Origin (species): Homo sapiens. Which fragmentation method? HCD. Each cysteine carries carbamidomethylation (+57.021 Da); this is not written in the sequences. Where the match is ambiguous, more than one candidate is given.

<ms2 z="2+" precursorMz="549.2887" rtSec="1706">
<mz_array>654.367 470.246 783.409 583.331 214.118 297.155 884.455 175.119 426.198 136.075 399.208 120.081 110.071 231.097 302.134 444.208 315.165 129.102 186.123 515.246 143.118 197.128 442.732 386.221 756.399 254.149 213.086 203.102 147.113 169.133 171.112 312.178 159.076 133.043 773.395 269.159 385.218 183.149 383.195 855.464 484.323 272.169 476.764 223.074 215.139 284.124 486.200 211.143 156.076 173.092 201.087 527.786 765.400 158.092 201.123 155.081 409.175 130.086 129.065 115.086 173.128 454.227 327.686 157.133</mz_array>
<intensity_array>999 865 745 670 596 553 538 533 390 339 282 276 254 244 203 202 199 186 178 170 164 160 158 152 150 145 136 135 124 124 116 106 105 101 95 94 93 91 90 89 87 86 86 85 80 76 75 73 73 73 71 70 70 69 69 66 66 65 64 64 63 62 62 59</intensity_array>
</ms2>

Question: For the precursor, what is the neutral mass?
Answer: With 1.00728 as the proton mass, (m/z − 1.00728) × 2 = 1096.563 Da.

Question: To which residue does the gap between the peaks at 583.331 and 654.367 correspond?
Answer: Gap: 71.036 | Match: alanine (A) | Residue mass: 71.037

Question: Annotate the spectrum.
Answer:
  654.367 y6
  470.246 y4
  783.409 y7
  583.331 y5
  214.118 b2
  297.155 b3-H2O
  884.455 y8
  175.119 y1
  426.198 b4-H2O
  399.208 y3
  110.071 Imm-H
  231.097 int. TE
  302.134 int. TEA
  444.208 b4
  315.165 b3
  186.123 a2
  515.246 b5
  197.128 int. LT-H2O
  442.732 y8^2+
  213.086 int. TE-H2O
  203.102 int. TE-CO
  312.178 y2
  159.076 int. AS
  215.139 int. LT
  284.124 int. TEA-H2O
  173.092 int. EA-CO
  201.087 int. EA
  765.400 y7-H2O
  158.092 y1-NH3
  327.686 y6^2+

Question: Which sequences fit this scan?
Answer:
* [+43.0058]-GLTEAIASHR (confidence 99%)

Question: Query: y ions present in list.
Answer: y1, y2, y3, y4, y5, y6, y7 and y8.

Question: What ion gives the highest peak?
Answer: m/z 654.367 represents y6, namely the last 6 residues (AIASHR), charge 1+.

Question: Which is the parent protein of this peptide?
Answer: Lysosomal alpha-glucosidase (GAA, P10253), residues 576 to 585.

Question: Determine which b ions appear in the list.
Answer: b2, b3, b4 and b5.